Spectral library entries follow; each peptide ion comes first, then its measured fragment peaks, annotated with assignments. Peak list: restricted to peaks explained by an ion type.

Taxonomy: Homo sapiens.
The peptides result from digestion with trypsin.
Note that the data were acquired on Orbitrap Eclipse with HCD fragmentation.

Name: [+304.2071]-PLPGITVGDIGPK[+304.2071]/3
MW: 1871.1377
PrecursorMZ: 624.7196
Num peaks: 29
155.08 7 internal-PG
173.13 11 internal-TV-CO
197.13 2 internal-IT-H2O
201.12 12 internal-TV
215.14 2 internal-IT
258.14 2 internal-TVG
268.17 4 internal-LPG
272.12 6 internal-VGD
274.69 20 y(2)++
303.20 2 y(3)++
305.21 14 whole tag
369.21 5 internal-PGIT
373.17 6 internal-TVGD
451.32 38 y(1)+
487.36 20 a(2)+
515.35 100 b(2)+
548.37 46 y(2)+
587.38 2 y(3)-H2O+
605.39 52 y(3)+
669.42 41 b(4)+
718.48 6 y(4)+
754.51 9 a(5)+
782.51 21 b(5)+
833.50 2 y(5)+
865.54 18 b(6)-H2O+
883.56 12 b(6)+
890.52 6 y(6)+
982.62 2 b(7)+
1154.67 13 b(9)+
Chance of being right: 99%

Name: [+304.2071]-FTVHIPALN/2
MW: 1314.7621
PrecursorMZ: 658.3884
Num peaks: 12
110.07 38 Imm-H
246.14 19 y(2)+
282.18 28 internal-IPA
395.23 69 b(4)++
397.21 16 y(4)-NH3+
414.23 28 y(4)+
452.28 16 b(1)+
535.32 10 b(2)-H2O+
553.33 34 b(2)+
652.40 100 b(3)+
761.46 25 a(4)+
789.46 60 b(4)+
Chance of being right: 98%

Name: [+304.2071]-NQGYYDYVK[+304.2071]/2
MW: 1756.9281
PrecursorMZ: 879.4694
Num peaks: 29
136.07 16 Imm-Y
305.21 33 whole tag
391.26 8 a(1)+
419.26 48 b(1)+
442.16 7 internal-YYD
451.32 92 y(1)+
519.32 13 a(2)+
547.31 34 b(2)+
550.39 27 y(2)+
604.33 38 b(3)+
713.45 64 y(3)+
739.40 28 a(4)+
767.40 46 b(4)+
828.48 25 y(4)+
870.46 6 precursor-H2O++
902.47 7 a(5)+
930.46 22 b(5)+
991.54 24 y(5)+
1028.46 11 b(6)-NH3+
1045.49 100 b(6)+
1154.60 9 y(6)+
1180.55 17 a(7)+
1191.52 5 b(7)-NH3+
1208.55 44 b(7)+
1211.62 17 y(7)+
1279.62 7 a(8)+
1307.62 30 b(8)+
1322.65 5 y(8)-NH3+
1339.68 7 y(8)+
Chance of being right: 99%